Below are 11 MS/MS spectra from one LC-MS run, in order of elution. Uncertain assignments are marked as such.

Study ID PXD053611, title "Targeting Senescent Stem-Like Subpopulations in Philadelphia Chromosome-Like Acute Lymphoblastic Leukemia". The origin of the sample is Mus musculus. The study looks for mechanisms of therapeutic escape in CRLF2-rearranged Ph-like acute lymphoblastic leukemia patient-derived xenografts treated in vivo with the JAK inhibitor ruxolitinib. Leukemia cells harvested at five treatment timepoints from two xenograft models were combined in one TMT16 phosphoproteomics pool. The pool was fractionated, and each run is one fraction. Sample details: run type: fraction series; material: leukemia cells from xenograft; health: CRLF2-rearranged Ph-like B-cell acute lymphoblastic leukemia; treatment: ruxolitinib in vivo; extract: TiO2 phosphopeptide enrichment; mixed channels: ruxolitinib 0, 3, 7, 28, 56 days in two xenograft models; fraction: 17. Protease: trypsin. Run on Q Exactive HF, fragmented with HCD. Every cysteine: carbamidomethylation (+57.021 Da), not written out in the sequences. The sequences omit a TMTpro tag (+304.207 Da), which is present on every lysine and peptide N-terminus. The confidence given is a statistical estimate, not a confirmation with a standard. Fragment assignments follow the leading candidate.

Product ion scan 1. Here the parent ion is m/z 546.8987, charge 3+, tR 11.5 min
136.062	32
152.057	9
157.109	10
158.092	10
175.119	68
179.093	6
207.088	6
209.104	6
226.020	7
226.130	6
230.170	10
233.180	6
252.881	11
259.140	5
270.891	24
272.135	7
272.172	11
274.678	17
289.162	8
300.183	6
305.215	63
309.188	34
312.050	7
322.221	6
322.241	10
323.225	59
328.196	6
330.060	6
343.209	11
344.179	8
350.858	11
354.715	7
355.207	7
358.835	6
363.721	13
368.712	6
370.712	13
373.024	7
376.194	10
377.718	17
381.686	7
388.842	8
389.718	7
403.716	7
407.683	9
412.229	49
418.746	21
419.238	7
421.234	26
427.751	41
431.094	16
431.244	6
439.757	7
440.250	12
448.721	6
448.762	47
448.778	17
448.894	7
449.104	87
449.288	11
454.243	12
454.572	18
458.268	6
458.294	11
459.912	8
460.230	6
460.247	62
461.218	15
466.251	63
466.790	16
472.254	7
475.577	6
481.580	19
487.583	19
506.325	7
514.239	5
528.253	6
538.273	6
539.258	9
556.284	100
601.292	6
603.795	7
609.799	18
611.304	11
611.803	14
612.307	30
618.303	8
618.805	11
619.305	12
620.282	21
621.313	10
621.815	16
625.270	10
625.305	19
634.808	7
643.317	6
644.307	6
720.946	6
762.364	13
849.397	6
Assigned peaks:
y1 +R 175.119
y2 +N 289.162
y3 +S 376.194
y5 +PM[Oxidation] 620.282
b2^2+ +SR 274.678
y1-H2O 157.109
y1-NH3 158.092
y2-NH3 272.135
y5-CH4SO 556.284
b3-H3PO4^2+ 309.188
b4-H3PO4^2+ 377.718
b5-H3PO4^2+ 461.218
precursor-H3PO4^3+ 514.239
whole tag 305.215
Sequence: SRS[Phospho]HS[Phospho]PM[Oxidation]SNR
Estimated confidence: favoured, 70%
Runners-up: S[Phospho]RSHS[Phospho]PM[Oxidation]SNR (outside chance, 20%)

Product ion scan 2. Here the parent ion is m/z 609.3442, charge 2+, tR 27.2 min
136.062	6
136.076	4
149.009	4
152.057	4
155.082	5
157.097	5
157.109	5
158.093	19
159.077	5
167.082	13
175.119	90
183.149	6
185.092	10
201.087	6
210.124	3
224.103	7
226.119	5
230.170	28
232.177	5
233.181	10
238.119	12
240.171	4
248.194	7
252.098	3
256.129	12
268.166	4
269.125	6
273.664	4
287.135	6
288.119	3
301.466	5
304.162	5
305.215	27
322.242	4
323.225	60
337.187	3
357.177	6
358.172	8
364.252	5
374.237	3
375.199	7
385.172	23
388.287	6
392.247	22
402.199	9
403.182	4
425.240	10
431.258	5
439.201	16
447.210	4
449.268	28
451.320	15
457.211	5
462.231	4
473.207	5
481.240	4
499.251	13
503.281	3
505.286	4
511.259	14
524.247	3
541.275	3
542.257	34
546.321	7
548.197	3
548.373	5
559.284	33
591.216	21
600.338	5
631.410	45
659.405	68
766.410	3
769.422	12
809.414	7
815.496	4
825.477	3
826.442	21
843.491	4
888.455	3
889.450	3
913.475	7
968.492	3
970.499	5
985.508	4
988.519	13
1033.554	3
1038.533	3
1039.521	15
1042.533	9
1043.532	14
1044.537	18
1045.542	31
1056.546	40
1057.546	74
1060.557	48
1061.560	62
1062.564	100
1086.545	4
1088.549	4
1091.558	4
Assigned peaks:
y1 +R 175.119
y2 +E 304.162
y3 +A 375.199
y4 +S 462.231
y5 +P 559.284
y7 +PL 769.422
y8 +G 826.442
b1 +S 392.247
b2 +G 449.268
b3 +P 546.321
b4 +L 659.405
b6 +PS 843.491
y1-H2O 157.109
y1-NH3 158.093
y2-NH3 287.135
y3-NH3 358.172
y5-H2O 541.275
y5-NH3 542.257
y8-NH3 809.414
b2-H2O 431.258
b6-H2O 825.477
a1 364.252
a4 631.410
a6 815.496
precursor-H2O^2+ 600.338
int PSA-H2O 238.119
int PSA 256.129
int GPL 268.166
int SAE 288.119
int PSAE 385.172
whole tag 305.215
Sequence: SGPLPSAER
Estimated confidence: secure, 99%

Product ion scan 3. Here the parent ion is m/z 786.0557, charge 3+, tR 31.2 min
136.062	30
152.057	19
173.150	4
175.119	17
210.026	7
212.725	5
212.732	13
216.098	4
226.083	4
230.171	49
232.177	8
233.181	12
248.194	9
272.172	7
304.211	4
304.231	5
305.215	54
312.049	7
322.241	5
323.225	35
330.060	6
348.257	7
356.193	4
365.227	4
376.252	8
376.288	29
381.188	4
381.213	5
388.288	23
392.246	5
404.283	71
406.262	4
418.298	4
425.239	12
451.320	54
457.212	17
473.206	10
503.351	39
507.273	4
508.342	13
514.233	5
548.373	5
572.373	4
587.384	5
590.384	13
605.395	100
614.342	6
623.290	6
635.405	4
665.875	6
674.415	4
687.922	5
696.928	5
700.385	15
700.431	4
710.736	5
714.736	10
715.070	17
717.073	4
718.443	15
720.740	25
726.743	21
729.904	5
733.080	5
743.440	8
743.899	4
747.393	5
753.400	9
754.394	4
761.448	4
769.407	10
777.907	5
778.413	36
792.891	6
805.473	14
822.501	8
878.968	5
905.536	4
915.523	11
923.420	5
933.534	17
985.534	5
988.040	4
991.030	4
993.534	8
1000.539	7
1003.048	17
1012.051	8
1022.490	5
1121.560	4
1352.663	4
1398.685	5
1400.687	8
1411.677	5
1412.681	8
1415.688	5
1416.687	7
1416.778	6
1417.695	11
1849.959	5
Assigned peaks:
y1 +K 451.320
y2 +G 508.342
y3 +P 605.395
b1 +V 404.283
b2 +V 503.351
b3 +S 590.384
b4 +Q 718.443
b5 +S 805.473
b6 +Q 933.534
b10^2+ 665.875
b12^2+ +S[Phospho]S 792.891
y3-H2O 587.384
y4-H3PO4 674.415
y5-H3PO4 761.448
b3-H2O 572.373
b4-H2O 700.431
b6-H2O 915.523
b11-H3PO4^2+ 700.385
b12-H3PO4^2+ 743.899
a1 376.288
a6 905.536
precursor-H3PO4^3+ 753.400
whole tag 305.215
Sequence: VVSQSQPGSRS[Phospho]SS[Phospho]PGK
Estimated confidence: probable, 95%

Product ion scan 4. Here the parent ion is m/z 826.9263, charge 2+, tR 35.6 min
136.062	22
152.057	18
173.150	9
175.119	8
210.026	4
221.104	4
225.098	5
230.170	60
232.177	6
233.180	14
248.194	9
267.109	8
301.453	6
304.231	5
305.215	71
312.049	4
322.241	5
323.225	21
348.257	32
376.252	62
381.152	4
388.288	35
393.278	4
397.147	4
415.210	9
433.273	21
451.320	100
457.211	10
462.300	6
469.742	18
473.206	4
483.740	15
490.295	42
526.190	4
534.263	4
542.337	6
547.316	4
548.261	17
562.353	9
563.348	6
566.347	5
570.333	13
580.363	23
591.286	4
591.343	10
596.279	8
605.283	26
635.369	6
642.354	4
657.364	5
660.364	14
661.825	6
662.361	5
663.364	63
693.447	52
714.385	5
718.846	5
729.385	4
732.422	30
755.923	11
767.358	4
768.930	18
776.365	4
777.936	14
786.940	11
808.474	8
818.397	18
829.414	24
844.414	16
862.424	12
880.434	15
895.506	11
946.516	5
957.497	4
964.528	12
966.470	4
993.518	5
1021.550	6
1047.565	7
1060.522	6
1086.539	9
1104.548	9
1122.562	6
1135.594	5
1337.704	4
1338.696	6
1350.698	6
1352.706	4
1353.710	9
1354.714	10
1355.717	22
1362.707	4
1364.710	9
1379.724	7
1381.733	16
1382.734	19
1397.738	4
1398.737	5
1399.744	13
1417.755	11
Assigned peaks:
y1 +K 451.320
y2 +E 580.363
y3 +L 693.447
y4 +D 808.474
y5 +S 895.506
b1 +A 376.252
b2 +N 490.295
b3 +T 591.343
y2-H2O 562.353
y6-H3PO4 964.528
b4-H3PO4 660.364
b6-H3PO4 862.424
b8-H3PO4 1104.548
a1 348.257
a2 462.300
a3 563.348
precursor-H3PO4^2+ 777.936
whole tag 305.215
Sequence: ANTS[Phospho]SDLEK
Estimated confidence: probable, 95%

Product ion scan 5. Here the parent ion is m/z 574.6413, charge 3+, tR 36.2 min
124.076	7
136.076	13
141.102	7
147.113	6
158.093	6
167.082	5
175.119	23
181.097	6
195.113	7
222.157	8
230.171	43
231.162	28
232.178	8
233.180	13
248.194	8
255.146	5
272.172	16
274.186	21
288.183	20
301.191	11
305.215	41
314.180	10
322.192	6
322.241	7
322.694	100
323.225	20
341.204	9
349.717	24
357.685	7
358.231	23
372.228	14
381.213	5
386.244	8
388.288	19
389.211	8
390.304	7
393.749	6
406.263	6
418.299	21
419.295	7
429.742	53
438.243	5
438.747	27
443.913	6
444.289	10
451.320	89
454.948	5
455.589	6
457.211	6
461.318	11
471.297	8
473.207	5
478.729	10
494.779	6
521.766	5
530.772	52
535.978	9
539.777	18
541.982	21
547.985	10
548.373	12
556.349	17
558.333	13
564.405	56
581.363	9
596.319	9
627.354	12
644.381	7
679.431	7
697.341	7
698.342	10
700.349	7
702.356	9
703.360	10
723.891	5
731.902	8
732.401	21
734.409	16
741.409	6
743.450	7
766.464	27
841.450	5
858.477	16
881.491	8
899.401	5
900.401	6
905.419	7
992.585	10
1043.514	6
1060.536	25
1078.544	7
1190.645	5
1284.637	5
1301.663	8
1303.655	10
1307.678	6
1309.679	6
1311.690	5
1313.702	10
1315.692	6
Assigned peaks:
y1 +K 451.320
y2 +L 564.405
y3 +D 679.431
y4 +S 766.464
y5 +D 881.491
b1 +R 461.318
b1^2+ 231.162
b2^2+ +N 288.183
b5^2+ +S[Phospho]VD 478.729
b2-NH3 558.333
b3-H3PO4 644.381
b3-H3PO4^2+ 322.694
b4-H3PO4 743.450
b4-H3PO4^2+ 372.228
b5-H3PO4 858.477
b5-H3PO4^2+ 429.742
b7-H3PO4 1060.536
b7-H3PO4^2+ 530.772
precursor-H3PO4^3+ 541.982
whole tag 305.215
Sequence: RNS[Phospho]VDSDLK
Estimated confidence: secure, 99%

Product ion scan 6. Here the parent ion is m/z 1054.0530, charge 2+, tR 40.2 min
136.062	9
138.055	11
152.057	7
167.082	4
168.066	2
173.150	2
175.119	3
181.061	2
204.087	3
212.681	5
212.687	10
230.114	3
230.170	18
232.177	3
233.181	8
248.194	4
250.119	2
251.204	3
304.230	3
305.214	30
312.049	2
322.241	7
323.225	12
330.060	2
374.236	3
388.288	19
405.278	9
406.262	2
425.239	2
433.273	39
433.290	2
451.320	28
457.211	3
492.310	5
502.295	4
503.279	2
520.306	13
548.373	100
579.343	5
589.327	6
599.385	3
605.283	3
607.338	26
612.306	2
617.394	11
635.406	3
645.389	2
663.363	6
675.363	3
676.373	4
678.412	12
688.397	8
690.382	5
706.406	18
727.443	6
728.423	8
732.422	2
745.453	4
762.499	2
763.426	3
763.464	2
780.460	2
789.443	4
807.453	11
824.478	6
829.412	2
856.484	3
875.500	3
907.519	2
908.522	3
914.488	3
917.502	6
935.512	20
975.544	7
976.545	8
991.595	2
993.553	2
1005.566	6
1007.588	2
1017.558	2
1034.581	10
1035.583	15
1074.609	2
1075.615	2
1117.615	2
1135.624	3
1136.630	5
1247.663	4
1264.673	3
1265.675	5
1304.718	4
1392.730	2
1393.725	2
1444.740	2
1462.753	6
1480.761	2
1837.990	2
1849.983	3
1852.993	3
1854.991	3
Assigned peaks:
y1 +K 451.320
y2 +P 548.373
b1 +Q 433.273
b2 +S 520.306
b3 +S 607.338
b4 +V 706.406
b5 +T 807.453
b6 +Q 935.512
b7 +V 1034.581
b8 +T 1135.624
b9 +E 1264.673
b10 +Q 1392.730
y3-H3PO4 617.394
y4-H3PO4 745.453
y6-H3PO4 975.544
y7-H3PO4 1074.609
y12-NH3^2+ 829.412
b2-H2O 502.295
b2-NH3 503.279
b3-H2O 589.327
b4-H2O 688.397
b5-H2O 789.443
b6-H2O 917.502
b7-NH3 1017.558
b8-H2O 1117.615
a1 405.278
a2 492.310
a3 579.343
a4 678.412
a6 907.519
int TQ 230.114
whole tag 305.214
y6-H3PO4 13C 976.545
y7-H3PO4 13C 1075.615
b10 13C 1393.725
Sequence: QSSVTQVTEQS[Phospho]PK
Estimated confidence: secure, 99%

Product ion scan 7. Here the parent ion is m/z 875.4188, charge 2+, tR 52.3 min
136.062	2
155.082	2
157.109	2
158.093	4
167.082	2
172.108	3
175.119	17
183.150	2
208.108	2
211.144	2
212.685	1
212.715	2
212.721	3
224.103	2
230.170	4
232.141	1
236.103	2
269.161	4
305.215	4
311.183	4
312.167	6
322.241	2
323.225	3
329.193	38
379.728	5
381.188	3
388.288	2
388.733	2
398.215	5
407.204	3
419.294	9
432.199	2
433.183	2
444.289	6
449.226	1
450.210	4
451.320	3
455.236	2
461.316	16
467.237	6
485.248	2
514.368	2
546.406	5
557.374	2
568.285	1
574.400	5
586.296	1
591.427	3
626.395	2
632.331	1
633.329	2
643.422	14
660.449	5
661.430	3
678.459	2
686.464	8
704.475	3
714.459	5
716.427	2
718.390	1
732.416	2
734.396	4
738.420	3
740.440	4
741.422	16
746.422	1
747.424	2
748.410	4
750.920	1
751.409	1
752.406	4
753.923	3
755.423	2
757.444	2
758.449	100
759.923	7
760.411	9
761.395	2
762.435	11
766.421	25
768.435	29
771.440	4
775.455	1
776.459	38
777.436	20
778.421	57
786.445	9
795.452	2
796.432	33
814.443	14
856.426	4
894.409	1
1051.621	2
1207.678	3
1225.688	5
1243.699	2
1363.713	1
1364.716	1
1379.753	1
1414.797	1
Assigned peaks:
y1 +R 175.119
y2 +G 232.141
y3 +P 329.193
y8 894.409
b1 +R 461.316
b2 +I 574.400
b4 +S[Phospho]D 856.426
y1-H2O 157.109
y1-NH3 158.093
y3-H2O 311.183
y3-NH3 312.167
y4-H3PO4 398.215
y5-H3PO4 485.248
y6-H3PO4 586.296
y8-H3PO4 796.432
b2-NH3 557.374
b3-H3PO4 643.422
b4-H3PO4 758.449
a2 546.406
whole tag 305.215
Sequence: RIS[Phospho]DPLTSS[Phospho]PGR
Estimated confidence: secure, 98%

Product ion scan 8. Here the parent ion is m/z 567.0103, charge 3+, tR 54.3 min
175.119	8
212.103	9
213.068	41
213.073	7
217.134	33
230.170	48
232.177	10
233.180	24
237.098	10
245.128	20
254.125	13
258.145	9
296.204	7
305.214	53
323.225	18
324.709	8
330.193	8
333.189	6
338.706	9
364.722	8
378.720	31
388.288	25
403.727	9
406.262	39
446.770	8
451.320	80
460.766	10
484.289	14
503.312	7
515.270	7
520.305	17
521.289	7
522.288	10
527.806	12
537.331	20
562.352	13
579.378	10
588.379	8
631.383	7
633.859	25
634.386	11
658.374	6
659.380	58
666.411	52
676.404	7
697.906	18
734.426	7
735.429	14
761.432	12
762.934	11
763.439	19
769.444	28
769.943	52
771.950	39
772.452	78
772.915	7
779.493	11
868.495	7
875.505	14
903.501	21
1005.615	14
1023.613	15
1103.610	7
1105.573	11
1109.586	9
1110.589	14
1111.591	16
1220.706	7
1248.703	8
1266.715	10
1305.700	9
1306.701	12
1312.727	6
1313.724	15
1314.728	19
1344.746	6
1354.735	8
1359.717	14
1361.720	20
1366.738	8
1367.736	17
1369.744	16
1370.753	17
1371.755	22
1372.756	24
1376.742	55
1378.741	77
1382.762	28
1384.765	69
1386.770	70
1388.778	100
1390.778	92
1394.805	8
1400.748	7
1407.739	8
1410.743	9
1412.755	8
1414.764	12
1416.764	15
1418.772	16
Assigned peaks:
y1 +K 451.320
y2 +Q 579.378
y3 +S 666.411
y4 +I 779.493
y6 +PF 1023.613
b1 +T 406.262
b2 +N 520.305
b3 +R 676.404
b3^2+ 338.706
b5^2+ +PF 460.766
b8 +ISQ 1248.703
y2-NH3 562.352
b3-NH3 659.380
b3-NH3^2+ 330.193
b4-NH3^2+ 378.720
b5-NH3 903.501
b7-NH3 1103.610
a8 1220.706
int NRPF 515.270
whole tag 305.214
Sequence: TNRPFISQK
Estimated confidence: secure, 99%

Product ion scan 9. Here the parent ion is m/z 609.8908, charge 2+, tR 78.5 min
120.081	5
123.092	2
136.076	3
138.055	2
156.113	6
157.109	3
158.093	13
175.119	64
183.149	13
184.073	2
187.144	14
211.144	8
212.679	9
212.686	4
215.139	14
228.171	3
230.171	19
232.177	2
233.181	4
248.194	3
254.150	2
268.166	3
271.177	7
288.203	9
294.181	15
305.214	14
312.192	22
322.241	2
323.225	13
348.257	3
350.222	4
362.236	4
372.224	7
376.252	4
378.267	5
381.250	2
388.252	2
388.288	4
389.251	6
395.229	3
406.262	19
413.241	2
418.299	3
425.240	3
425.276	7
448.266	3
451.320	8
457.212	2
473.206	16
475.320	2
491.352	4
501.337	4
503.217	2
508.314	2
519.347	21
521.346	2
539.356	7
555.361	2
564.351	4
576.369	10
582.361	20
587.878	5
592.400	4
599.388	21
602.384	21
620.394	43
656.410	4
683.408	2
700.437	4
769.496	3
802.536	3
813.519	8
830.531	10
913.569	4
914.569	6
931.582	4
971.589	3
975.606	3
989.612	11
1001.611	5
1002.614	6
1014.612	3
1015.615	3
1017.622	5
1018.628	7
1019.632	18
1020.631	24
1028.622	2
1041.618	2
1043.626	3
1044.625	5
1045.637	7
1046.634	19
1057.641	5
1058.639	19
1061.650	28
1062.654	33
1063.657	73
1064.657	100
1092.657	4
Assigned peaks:
y1 +R 175.119
y2 +L 288.203
y3 +T 389.251
y5 +PL 599.388
y6 +T 700.437
y7 +L 813.519
b1 +T 406.262
b2 +L 519.347
b3 +T 620.394
b5 +PL 830.531
b6 +T 931.582
y1-H2O 157.109
y1-NH3 158.093
y2-NH3 271.177
y3-NH3 372.224
y5-NH3 582.361
y6-NH3 683.408
b2-H2O 501.337
b3-H2O 602.384
b6-H2O 913.569
a1 378.267
a2 491.352
a3 592.400
a5 802.536
int LTP-H2O 294.181
int LTP 312.192
int TPLT 413.241
int LTPL 425.276
whole tag 305.214
Sequence: TLTPLTLR
Estimated confidence: secure, 99%

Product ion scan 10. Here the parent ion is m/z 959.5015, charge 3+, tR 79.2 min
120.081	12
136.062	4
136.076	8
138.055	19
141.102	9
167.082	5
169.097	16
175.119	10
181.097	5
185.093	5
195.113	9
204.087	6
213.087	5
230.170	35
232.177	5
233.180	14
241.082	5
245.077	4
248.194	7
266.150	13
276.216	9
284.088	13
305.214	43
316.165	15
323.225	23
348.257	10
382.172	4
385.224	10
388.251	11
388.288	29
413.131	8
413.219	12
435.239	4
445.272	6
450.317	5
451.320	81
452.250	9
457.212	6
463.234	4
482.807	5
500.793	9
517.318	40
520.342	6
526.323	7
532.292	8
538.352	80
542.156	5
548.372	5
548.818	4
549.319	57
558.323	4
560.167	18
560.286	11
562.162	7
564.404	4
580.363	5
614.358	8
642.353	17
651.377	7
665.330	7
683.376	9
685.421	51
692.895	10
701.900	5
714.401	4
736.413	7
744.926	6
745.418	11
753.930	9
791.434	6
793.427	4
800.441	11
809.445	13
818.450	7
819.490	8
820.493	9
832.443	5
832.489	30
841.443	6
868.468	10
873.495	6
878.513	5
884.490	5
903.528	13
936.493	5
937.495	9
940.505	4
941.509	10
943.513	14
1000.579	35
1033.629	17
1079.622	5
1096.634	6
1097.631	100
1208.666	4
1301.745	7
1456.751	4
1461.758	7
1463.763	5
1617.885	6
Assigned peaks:
y1 +K 451.320
y2 +S 538.352
y3 +F 685.421
y4 +F 832.489
y5 +A 903.528
y6 +P 1000.579
y6^2+ 500.793
y7 +P 1097.631
y7^2+ 549.319
b1 +M[Oxidation] 452.250
b5^2+ 558.323
y2-H2O 520.342
y7-H2O 1079.622
y8-NH3 1208.666
y13-H3PO4^2+ 832.443
b2-CH4SO 445.272
b8-H2O^2+ 683.376
b11-H3PO4^2+ 841.443
int PPA 266.150
int PAF 316.165
int PPAF 413.219
int PAFF 463.234
int PPAFF 560.286
Imm-F 120.081
whole tag 305.214
Sequence: M[Oxidation]GSKSPGNTS[Phospho]QPPAFFSK
Estimated confidence: uncertain, 45%
Runners-up: M[Oxidation]GSKSPGNT[Phospho]SQPPAFFSK (outside chance, 30%); M[Oxidation]GSKS[Phospho]PGNTSQPPAFFSK (outside chance, 15%)

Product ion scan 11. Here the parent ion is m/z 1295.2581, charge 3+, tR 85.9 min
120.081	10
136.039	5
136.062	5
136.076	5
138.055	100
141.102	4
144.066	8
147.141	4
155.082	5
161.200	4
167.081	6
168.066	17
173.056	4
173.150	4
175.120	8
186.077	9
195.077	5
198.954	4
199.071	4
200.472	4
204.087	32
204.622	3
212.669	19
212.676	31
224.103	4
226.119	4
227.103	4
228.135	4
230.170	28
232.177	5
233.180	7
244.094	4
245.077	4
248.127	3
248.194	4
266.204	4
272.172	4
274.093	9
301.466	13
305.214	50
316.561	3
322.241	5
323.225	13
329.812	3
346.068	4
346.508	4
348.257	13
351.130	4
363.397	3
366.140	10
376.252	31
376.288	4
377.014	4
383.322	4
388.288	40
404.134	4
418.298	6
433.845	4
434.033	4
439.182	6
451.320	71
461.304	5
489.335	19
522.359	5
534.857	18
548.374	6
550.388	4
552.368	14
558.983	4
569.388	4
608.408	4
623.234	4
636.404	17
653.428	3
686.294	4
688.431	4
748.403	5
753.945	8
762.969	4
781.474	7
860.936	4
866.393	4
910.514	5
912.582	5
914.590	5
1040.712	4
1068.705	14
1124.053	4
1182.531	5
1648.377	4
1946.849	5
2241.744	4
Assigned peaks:
y1 +K 451.320
y2 +T 552.368
y4 +QT 781.474
y5 +E 910.514
b1 +A 376.252
b2 +L 489.335
b3 +F 636.404
b4 +K 1068.705
b4^2+ 534.857
b8^2+ 753.945
a1 348.257
a3 608.408
a4 1040.712
int PPED 439.182
Imm-F 120.081
whole tag 305.214
Sequence: ALFKPPEDSQDDES[Phospho]DS[Phospho]DAEEEQTTK
Estimated confidence: outside chance, 35%
Runners-up: ALFKPPEDS[Phospho]QDDESDS[Phospho]DAEEEQTTK (outside chance, 30%); ALFKPPEDS[Phospho]QDDES[Phospho]DSDAEEEQTTK (outside chance, 25%)